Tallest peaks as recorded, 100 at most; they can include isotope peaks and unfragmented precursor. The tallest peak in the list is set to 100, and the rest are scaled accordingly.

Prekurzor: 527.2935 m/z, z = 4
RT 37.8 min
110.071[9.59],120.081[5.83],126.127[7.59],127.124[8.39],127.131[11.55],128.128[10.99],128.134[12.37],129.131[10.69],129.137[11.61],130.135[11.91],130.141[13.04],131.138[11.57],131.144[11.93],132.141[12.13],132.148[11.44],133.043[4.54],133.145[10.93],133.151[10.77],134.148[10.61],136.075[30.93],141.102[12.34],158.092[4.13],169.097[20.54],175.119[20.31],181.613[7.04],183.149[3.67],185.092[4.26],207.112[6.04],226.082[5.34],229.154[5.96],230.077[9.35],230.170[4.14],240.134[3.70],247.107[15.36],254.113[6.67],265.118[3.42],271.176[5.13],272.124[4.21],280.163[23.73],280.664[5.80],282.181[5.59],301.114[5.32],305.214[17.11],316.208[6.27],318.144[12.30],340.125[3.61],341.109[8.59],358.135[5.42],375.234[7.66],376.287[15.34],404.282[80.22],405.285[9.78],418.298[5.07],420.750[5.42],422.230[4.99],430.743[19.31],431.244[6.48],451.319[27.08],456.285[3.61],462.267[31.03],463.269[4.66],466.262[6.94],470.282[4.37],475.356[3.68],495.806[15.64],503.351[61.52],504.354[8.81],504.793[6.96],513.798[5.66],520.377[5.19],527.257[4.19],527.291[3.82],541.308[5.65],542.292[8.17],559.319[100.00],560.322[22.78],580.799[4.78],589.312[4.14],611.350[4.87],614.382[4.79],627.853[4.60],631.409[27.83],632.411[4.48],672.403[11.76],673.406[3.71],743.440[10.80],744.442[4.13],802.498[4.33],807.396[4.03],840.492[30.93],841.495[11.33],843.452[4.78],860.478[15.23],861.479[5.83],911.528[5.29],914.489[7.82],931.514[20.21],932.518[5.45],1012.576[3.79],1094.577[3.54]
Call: [TMTpro]-VVQNDAYTAPALPSSIR, confident
Modified residues: a TMTpro tag on the N-terminus; Elemental formula: C87[13C]7H153N23[15N]2O29; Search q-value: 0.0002; Taxon: Homo sapiens; Order not fixed by the main ion series: N4-D5, S15-I16
Fragment annotation:
- 126.127: reporter ion
- 127.124: reporter ion
- 127.131: reporter ion
- 128.128: reporter ion
- 128.134: reporter ion
- 129.131: reporter ion
- 129.137: reporter ion
- 130.135: reporter ion
- 130.141: reporter ion
- 131.138: reporter ion
- 131.144: reporter ion
- 132.141: reporter ion
- 132.148: reporter ion
- 133.145: reporter ion
- 133.151: reporter ion
- 134.148: reporter ion
- 136.075: Y immonium
- 141.102: internal AP-28
- 158.092: y1-17
- 169.097: internal AP
- 175.119: y1
- 185.092: internal PS
- 230.077: internal ND
- 240.134: internal APA
- 247.107: internal YT-18
- 254.113: internal PSS-18
- 265.118: internal YT
- 271.176: y2-17
- 272.124: internal PSS
- 280.163: y5^2+
- 280.664: y5^2+ M+1
- 282.181: internal PAL
- 301.114: internal NDA
- 305.214: intact tag
- 358.135: internal QND
- 375.234: y3
- 376.287: a1
- 404.282: b1
- 405.285: b1 M+1
- 420.750: y8^2+
- 462.267: y4
- 463.269: y4 M+1
- 466.262: internal PALPS
- 475.356: a2
- 503.351: b2
- 504.354: b2 M+1
- 527.291: parent^4+
- 541.308: y5-18
- 542.292: y5-17
- 559.319: y5
- 560.322: y5 M+1
- 614.382: b3-17
- 631.409: b3
- 632.411: b3 M+1
- 672.403: y6
- 673.406: y6 M+1
- 743.440: y7
- 744.442: y7 M+1
- 840.492: y8
- 841.495: y8 M+1
- 843.452: b5-17
- 860.478: b5
- 861.479: b5 M+1
- 911.528: y9
- 914.489: b6-17
- 931.514: b6
- 932.518: b6 M+1
- 1012.576: y10
- 1094.577: b7

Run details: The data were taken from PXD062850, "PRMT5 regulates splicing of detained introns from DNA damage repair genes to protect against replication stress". The origin of the sample is Homo sapiens. Conditions of this sample: material: Merkel cell carcinoma cells. The proteins were cleaved with trypsin. Spectra were acquired by HCD fragmentation; the instrument was Orbitrap Eclipse.